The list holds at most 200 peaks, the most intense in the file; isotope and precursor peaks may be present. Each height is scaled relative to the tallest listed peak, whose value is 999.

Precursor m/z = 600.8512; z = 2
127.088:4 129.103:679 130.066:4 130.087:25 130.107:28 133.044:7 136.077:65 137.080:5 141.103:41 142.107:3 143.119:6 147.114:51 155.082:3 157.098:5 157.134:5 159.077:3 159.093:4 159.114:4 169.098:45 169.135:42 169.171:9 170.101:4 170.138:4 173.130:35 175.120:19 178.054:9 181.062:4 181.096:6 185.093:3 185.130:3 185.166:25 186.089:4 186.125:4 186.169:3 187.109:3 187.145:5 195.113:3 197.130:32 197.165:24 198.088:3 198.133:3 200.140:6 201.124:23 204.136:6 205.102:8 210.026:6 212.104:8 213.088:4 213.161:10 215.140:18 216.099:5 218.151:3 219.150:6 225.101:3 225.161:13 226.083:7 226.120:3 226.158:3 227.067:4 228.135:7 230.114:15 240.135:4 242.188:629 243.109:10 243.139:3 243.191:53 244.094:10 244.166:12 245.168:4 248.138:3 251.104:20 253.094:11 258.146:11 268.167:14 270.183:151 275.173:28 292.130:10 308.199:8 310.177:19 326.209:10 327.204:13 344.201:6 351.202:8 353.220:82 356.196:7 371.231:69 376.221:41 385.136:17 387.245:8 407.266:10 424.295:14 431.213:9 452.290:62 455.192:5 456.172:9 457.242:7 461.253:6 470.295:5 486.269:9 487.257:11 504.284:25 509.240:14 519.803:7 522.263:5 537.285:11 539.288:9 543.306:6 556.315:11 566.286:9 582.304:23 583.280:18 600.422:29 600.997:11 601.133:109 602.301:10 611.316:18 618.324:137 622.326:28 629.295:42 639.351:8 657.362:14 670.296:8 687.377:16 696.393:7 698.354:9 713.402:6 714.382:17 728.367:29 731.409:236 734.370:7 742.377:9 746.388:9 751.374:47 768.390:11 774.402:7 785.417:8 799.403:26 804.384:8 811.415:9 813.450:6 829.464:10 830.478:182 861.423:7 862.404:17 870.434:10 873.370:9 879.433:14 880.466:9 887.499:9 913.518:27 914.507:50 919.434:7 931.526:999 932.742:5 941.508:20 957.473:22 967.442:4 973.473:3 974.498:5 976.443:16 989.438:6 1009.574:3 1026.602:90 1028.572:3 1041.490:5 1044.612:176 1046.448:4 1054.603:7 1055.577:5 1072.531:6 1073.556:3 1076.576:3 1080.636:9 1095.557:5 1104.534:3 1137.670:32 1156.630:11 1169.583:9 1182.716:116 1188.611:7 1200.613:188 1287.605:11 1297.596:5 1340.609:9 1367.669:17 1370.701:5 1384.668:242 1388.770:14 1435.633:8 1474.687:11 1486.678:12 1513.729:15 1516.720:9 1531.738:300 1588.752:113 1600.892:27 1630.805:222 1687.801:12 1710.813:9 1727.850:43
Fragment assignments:
  147.114 y1+
  275.173 y2+
  376.221 y3+
  504.284 y4+
  618.324 y5+
  731.409 y6+
  830.478 y7+
  931.526 y8+
  1044.612 y9+
  157.098 b1+
  270.183 b2+
  371.231 b3+
  470.295 b4+
  1054.603 b9+
  130.087 y1-NH3+
  258.146 y2-NH3+
  486.269 y4-H2O+
  487.257 y4-NH3+
  713.402 y6-H2O+
  714.382 y6-NH3+
  813.450 y7-NH3+
  913.518 y8-H2O+
  914.507 y8-NH3+
  1026.602 y9-H2O+
  353.220 b3-H2O+
  452.290 b4-H2O+
  129.103 a1+
  242.188 a2+
  173.130 TV-CO internal
  185.166 VI-CO internal
  187.145 LT-CO internal
  197.130 LT-H2O internal
  200.140 IN-CO internal
  201.124 TV internal
  212.104 QT-H2O internal
  213.161 VI internal
  215.140 LT internal
  228.135 IN internal
  230.114 QT internal
  243.109 NQ internal
  327.204 VIN internal
  356.196 INQ internal
  457.242 INQT internal
  130.107 a1+ isotope
  186.169 VI-CO internal isotope
  198.133 LT-H2O internal isotope
  243.191 a2+ isotope
Call: [Carbamidomethyl]-VLTVINQTQK - moderate, 80%
Measured neutral mass: 1199.688 Da

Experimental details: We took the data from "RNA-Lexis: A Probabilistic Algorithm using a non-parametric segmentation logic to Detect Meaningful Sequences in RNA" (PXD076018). Source organism: Homo sapiens. The digestion used trypsin. Instrument used: Orbitrap Exploris 480. The software merged each recognised isotope cluster into one peak at charge 1.